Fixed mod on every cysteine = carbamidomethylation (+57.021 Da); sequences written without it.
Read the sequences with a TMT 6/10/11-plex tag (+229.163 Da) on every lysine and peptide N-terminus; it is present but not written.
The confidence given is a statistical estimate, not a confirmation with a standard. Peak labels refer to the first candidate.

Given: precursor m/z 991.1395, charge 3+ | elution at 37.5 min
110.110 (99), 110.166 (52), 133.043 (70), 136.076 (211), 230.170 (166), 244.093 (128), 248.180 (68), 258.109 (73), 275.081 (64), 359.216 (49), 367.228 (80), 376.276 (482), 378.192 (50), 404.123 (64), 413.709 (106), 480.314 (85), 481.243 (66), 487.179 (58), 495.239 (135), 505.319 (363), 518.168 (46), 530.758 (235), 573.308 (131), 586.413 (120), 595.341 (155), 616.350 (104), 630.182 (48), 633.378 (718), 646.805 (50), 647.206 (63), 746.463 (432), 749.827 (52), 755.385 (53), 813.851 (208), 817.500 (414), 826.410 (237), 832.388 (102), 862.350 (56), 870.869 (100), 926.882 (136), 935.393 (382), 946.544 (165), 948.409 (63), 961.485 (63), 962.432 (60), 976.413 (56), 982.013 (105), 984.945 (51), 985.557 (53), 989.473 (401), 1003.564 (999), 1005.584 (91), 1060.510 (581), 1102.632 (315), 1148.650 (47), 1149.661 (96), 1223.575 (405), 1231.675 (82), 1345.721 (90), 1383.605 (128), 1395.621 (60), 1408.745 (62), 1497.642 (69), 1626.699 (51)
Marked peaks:
| m/z | ion |
|---|---|
| 1003.564 | y(7) |
| 633.378 | y(3) |
| 1060.510 | b(7) |
| 376.276 | y(1) |
| 746.463 | y(4) |
| 817.500 | y(5) |
| 1223.575 | b(8) |
| 989.473 | b(6) |
| 935.393 | b(13)++ |
| 505.319 | y(2) |
| 1102.632 | y(8) |
| 826.410 | b(5) |
| 530.758 | b(7)++ |
| 136.076 | imm. Y |
| 813.851 | b(11)++ |
| 230.170 | whole tag |
| 946.544 | y(6) |
| 595.341 | b(3) |
| 926.882 | b(13)-NH3++ |
| 495.239 | b(6)++ |
| 1383.605 | b(9) |
| 244.093 | internal NE |
| 413.709 | b(5)++ |
| 870.869 | b(12)++ |
| 1345.721 | y(10) |
| 480.314 | b(2) |
| 1231.675 | y(9) |
| 367.228 | b(1) |
| 258.109 | internal QE |
| 133.043 | imm. C(cam) |
| 1497.642 | b(10) |
| 275.081 | internal CN |
| 404.123 | internal CNE |
| 961.485 | a(6) |
| 487.179 | internal NENE |
| 976.413 | b(14)-NH3++ |
| 862.350 | b(12)-NH3++ |
| 985.557 | y(7)-H2O |
| 1626.699 | b(11) |
| 378.192 | b(4)++ |
| 518.168 | internal CNEN |
Leading candidate: HIDCAYAYCNENEVGEAIQEK (confidence 99%)
Calculated mass: 2970.3894 Da
Bond coverage: 20 of 20
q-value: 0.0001
Measured neutral mass: 2970.397 Da

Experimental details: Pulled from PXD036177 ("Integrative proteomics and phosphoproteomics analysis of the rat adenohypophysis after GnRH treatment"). Sampled organism(s): Rattus norvegicus. Enzymatic digestion was performed using trypsin. Spectra were acquired by HCD fragmentation; the instrument was Q Exactive HF.